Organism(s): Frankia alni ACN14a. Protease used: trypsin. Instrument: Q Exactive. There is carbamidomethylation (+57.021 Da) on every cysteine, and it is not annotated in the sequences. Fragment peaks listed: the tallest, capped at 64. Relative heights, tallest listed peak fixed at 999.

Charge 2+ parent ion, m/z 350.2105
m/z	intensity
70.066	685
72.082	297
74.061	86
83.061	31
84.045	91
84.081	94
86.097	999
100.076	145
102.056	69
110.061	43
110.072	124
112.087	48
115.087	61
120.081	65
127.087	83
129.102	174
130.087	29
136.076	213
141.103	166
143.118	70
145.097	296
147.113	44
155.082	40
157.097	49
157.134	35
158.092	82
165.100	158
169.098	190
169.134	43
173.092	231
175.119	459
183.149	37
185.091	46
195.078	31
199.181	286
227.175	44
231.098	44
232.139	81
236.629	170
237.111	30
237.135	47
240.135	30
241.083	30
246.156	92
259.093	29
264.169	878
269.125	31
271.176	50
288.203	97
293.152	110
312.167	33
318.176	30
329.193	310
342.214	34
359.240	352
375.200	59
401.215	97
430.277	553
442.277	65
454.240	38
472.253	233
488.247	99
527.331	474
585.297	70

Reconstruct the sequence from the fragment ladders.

Precursor neutral mass is 698.406 Da (m/z 350.2105, charge state 2+).

y ladder, read from the C-terminal end, beginning with water plus a proton (19.018):
y1 175.119: +156.101 = R
y2 246.156: +71.037 = A
y3 359.240: +113.084 = L/I
y4 430.277: +71.037 = A
y5 527.331: +97.054 = P
The whole peptide (MH+) lies 172.08 above the last y ion, matching a gap consistent with A + T

Combined: <gap 172.08>PALAR. These steps give only the mass of each gap. Each L may be isoleucine.

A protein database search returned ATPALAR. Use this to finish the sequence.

172.08 = AT (calculated 172.085)
The peptide's calculated mass is 698.408 Da.

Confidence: firm
Peak assignments: immonium L/I (86.097) | y5²⁺ (264.169) | immonium P (70.066) | y4 (430.277) | y5 (527.331) | y1 (175.119) | y3 (359.240) | a2 (145.097) | b2 (173.092) | internal-PA (169.098) | internal-PA-CO (141.103) | y2 (246.156) | immonium T (74.061) | y1-NH3 (158.092) | immonium R-NH3 (112.087) | b2-H2O (155.082) | y3-NH3 (342.214)